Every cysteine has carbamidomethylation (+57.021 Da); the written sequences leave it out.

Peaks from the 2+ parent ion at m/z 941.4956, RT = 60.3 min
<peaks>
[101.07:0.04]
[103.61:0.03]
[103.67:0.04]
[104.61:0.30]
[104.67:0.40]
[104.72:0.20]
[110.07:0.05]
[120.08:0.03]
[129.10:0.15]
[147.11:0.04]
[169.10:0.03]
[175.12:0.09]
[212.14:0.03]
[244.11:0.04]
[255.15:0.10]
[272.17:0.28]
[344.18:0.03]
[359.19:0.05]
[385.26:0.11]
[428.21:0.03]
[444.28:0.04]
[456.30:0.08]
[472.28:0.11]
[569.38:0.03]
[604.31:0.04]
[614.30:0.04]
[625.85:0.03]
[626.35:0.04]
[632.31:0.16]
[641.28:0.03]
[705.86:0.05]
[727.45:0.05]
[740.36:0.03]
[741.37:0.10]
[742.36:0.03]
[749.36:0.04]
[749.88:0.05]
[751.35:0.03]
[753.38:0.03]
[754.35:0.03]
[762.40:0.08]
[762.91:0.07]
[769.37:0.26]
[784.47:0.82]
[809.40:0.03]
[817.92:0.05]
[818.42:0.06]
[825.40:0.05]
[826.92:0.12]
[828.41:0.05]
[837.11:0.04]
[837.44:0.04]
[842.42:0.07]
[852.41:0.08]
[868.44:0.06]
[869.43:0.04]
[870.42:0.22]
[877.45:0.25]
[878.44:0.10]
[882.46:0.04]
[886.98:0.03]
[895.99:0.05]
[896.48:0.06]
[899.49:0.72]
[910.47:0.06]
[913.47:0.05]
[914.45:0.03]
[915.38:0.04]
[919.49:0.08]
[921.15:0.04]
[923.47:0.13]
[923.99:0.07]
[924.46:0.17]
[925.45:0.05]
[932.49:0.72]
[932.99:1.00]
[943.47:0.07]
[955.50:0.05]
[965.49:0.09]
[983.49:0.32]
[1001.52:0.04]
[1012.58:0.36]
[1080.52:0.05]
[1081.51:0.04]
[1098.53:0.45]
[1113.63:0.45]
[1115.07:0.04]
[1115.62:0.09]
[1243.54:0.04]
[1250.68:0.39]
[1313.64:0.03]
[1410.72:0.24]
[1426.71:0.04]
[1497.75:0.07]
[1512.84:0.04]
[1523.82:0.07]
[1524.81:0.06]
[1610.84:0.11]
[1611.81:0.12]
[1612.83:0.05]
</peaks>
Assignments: prec-NH3^2 932.99, y8 784.47, y9 899.49, prec-H2O^2 932.49, y11 1113.63, b9 1098.53, y12 1250.68, y10 1012.58, b8 983.49, y2 272.17, b6 769.37, y16^2 877.45, y13 1410.72, b7 870.42, b5 632.31, y15^2 826.92, y3 385.26, b4 472.28, a6 741.37, y2-NH3 255.15, y1 175.12, b8-H2O 965.49, y4 456.30, y14^2 762.40, b7-H2O 852.41, a7 842.42, b14 1497.75, y16-H2O^2 868.44, y15-NH3^2 818.42, b9-H2O 1080.52, y15-H2O^2 817.92, y7 727.45, a8 955.50, b3 359.19, Imm-H 110.07, y13^2 705.86, a4 444.28, a5 604.31, b5-H2O 614.30, y9-NH3 882.46, b9-NH3 1081.51, b13 1426.71, b2-H2O 212.14, y5 569.38, b6-H2O 751.35, y12^2 625.85
Potential peptides:
1. KTELCHTLN[Deamidated]GSALALPR (secure, 99%)
Chemical formula: C80H136N24O26S; Mass error: -0.6 ppm; Backbone bonds with an ion: 15 of 16; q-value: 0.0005; Measured neutral mass: 1880.977 Da; Residues whose order the peaks leave open: S11-A12

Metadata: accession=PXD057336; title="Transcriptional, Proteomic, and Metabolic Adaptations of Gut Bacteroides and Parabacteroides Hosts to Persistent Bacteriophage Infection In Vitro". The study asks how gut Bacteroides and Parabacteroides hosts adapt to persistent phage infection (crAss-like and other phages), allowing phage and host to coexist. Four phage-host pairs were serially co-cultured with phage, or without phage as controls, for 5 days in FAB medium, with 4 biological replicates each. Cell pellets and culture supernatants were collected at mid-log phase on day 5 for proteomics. Digestion was done with trypsin. Setup: Orbitrap Exploris 480, HCD.